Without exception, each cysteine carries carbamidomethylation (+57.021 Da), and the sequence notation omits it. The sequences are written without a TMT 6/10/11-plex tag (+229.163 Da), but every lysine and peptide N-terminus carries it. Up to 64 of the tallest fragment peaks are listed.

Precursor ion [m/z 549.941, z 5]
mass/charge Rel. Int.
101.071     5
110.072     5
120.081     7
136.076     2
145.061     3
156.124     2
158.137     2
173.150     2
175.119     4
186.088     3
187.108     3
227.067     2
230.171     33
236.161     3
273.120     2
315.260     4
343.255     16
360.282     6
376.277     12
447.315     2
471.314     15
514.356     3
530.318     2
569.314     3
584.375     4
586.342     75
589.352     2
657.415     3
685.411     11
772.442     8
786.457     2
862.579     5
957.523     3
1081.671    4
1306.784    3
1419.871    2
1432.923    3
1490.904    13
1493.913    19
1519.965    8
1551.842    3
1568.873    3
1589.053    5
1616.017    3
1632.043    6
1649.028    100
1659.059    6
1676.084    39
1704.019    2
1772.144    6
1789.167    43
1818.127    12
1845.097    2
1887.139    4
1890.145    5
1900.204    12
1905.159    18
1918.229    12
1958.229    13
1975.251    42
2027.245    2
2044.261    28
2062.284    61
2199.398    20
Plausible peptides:
  LQDVSGQLSSSKKPARK (0.98)
Modifications: only the fixed ones; Molecular formula: C109[13C]16H217N29[15N]4O34; Theoretical neutral mass: 2744.6684 Da; Matched intensity: 43%; Bond coverage: 9 of 16; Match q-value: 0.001; From protein: Bromodomain-containing protein 3 (BRD3, Q15059); Location: 672-688; Order not fixed by the main ion series: G6-Q7, S10-R16
Fragment matches: y1 (376.277); y8 (1589.053); y9 (1676.084); y10 (1789.167); b1 (343.255); b2 (471.314); b3 (586.342); b4 (685.411); b5 (772.442); b7 (957.523); y9-NH3 (1659.059); y10-NH3 (1772.144); y11-NH3 (1900.204); y13-NH3 (2044.261); b3-NH3 (569.314); a1 (315.260); a4 (657.415); SGQ internal (273.120); imm Q (101.071); tag ion (230.171)

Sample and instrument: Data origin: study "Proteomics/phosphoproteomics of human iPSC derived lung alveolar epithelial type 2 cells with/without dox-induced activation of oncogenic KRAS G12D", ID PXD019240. Sample organism: Homo sapiens. The sample: strain: iPSC line with NKX2-1 GFP and SFTPC tdTomato reporters; material: iPSC-derived alveolar epithelial type 2 cells; genotype: doxycycline-inducible KRAS G12D in AAVS1; extract: whole proteome; tmt mix: doxycycline vs vehicle. The protease here was trypsin. The experiment used Q Exactive HF-X as its mass spectrometer. Where isotope peaks gave a fragment's charge, it was converted to its singly charged m/z.